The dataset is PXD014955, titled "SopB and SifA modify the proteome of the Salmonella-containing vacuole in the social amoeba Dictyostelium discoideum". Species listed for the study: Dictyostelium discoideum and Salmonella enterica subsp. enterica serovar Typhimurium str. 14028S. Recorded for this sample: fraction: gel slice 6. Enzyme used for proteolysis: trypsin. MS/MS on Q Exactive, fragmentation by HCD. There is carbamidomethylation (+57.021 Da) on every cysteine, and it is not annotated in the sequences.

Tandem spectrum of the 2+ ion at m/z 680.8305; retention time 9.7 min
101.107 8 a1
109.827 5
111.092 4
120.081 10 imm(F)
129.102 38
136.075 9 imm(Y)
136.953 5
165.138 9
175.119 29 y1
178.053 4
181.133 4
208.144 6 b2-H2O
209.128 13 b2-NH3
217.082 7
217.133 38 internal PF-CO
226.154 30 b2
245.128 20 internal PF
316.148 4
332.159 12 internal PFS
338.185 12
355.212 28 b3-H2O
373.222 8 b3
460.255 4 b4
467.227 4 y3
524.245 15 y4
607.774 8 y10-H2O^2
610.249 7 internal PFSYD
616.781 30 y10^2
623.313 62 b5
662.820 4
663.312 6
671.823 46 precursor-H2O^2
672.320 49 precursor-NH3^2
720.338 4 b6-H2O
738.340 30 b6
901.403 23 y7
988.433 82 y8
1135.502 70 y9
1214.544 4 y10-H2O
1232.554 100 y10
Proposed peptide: KPFSYDVGYER
Est. probability: 0.99
Mods: none
Chemical formula: C63H89N15O19
Theoretical neutral mass: 1359.6459 Da
Error: +0.4 ppm
Explained intensity: 88%
Bonds covered: 9 of 10
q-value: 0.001
Taxon: Dictyostelium discoideum
Residues the ladder does not order: Y9-E10